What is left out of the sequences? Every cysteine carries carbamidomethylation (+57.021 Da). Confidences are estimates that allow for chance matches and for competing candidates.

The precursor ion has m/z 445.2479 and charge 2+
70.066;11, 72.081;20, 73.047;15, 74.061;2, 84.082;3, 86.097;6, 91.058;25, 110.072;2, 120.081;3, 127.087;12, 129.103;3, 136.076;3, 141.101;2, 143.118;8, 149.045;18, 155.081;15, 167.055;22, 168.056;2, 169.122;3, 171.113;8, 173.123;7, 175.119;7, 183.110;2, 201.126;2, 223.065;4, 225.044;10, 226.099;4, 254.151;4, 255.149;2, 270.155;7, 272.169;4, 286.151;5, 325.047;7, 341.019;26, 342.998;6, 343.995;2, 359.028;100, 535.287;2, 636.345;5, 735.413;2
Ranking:
  GPVTNFVR | 90%
Modified residues: none
Mass error: -0.6 ppm
Matched intensity: 21%
Cleavages seen: 3 of 7
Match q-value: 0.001
Protein match: Phosphate transport system permease protein PstA (SP_1398, A0A0H2UQJ8)
Protein positions: 94-101
Species: Streptococcus pneumoniae
Precursor neutral mass: 888.481 Da
Order not fixed by the main ion series: G1-P2, T4-V7
Peak labels:
| m/z | ion |
|---|---|
| 175.119 | y_1 |
| 636.345 | y_5 |
| 735.413 | y_6 |
| 155.081 | b_2 |
| 254.151 | b_3 |
| 127.087 | a_2 |
| 70.066 | P immonium |
| 72.081 | V immonium |
| 74.061 | T immonium |
| 120.081 | F immonium |

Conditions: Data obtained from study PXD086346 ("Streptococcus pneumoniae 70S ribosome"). The specimen is from Streptococcus pneumoniae TIGR4. Sample conditions: strain: TIGR4; material: purified 70S ribosome; genotype: wild type; extract: in-gel trypsin digest, three gel slices. Cleavage enzyme: trypsin. Spectra from Q Exactive HF.